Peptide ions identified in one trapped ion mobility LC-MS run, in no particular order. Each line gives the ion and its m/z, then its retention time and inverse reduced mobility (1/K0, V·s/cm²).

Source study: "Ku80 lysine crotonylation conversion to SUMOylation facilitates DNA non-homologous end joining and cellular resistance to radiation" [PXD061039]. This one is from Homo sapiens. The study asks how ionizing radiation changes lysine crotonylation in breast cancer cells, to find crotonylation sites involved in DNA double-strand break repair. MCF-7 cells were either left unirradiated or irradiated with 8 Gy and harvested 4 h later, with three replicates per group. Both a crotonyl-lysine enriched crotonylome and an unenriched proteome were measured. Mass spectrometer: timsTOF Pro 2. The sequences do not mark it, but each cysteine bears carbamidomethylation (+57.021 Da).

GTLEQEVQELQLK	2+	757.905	52.3	1.047
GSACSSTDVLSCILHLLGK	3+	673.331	85.2	0.941
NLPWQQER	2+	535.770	21.8	0.856
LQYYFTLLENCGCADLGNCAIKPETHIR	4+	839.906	62.3	1.046
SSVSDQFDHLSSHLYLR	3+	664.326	45.2	0.951
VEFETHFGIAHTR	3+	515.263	23.4	0.840
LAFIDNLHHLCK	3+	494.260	34.9	0.813
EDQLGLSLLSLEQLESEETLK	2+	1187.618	82.6	1.309
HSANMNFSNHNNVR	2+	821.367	5.3	1.043
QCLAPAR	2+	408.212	2.1	0.827
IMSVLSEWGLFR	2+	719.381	80.0	1.021
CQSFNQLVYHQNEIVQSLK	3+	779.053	48.4	0.963
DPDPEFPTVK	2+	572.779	29.1	0.883
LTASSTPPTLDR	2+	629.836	16.8	0.931
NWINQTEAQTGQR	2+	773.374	19.5	1.024
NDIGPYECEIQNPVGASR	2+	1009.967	38.8	1.147
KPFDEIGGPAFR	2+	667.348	30.3	0.975
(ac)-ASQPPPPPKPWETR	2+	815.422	27.6	1.051
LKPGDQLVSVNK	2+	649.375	15.0	0.971
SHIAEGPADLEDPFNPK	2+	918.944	39.4	1.123
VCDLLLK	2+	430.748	26.2	0.825
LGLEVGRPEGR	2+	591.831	15.1	0.929
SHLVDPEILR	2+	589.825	26.2	0.939
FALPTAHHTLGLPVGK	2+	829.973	38.0	1.130
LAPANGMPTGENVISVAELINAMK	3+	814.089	83.0	1.089
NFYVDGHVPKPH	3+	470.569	15.6	0.810
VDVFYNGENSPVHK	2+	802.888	22.5	1.083
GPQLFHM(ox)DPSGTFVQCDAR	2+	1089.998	34.8	1.232
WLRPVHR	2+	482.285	4.6	0.840
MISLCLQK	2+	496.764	32.3	0.849
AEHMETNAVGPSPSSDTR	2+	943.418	7.8	1.117
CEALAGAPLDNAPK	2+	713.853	24.9	1.038
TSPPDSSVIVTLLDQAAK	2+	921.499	77.4	1.172
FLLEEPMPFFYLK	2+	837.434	84.4	1.060
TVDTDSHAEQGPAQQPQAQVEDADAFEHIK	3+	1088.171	31.5	1.121
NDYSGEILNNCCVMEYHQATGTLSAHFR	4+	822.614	50.8	1.033
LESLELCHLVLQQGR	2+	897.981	50.7	1.161
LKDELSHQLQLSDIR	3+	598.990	31.4	0.854
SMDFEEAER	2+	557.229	16.1	0.883